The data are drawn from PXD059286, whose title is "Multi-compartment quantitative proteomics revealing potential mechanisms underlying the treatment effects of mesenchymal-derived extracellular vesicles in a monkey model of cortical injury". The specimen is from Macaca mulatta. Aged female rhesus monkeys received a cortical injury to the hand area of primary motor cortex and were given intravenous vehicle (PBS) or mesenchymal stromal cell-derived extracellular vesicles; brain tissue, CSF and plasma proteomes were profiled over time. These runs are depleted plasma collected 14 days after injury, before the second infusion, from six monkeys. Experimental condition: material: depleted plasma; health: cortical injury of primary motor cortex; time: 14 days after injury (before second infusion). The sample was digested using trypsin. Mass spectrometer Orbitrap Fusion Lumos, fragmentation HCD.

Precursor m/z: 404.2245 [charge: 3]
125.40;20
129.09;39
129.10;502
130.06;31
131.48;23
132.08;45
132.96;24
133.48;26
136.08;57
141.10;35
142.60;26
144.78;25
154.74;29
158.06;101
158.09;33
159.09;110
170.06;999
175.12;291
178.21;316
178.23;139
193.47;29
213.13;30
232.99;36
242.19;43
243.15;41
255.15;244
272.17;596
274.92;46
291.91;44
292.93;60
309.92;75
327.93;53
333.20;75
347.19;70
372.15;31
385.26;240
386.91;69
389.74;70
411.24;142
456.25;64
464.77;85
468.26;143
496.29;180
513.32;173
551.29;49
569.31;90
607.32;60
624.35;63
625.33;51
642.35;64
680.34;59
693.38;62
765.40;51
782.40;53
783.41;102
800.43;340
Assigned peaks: none made
Match: unidentified